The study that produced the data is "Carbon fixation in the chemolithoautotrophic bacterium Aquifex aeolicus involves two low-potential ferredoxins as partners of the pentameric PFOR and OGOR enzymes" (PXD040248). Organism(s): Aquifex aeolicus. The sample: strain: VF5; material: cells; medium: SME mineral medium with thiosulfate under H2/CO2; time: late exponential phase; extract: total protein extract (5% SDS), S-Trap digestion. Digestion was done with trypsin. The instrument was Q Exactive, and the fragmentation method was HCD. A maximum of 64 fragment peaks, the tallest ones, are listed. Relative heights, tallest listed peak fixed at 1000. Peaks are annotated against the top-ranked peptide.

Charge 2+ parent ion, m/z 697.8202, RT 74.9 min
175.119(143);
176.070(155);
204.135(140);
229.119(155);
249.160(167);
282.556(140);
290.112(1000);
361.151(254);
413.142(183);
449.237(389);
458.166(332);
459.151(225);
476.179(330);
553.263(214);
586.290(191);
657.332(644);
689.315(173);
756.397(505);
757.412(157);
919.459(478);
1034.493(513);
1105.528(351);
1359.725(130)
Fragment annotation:
* 176.070 = b1
* 204.135 = y2
* 290.112 = b2
* 361.151 = b3
* 449.237 = y5
* 458.166 = b4-H2O
* 459.151 = b4-NH3
* 476.179 = b4
* 553.263 = y11(2+)
* 586.290 = y6
* 657.332 = y7
* 689.315 = prec-NH3(2+)
* 756.397 = y8
* 919.459 = y9
* 1034.493 = y10
* 1105.528 = y11
Likeliest peptide: [+27.9949]-FNADYVAHGSTGK (moderate, 70%)
Observed mass: 1393.626 Da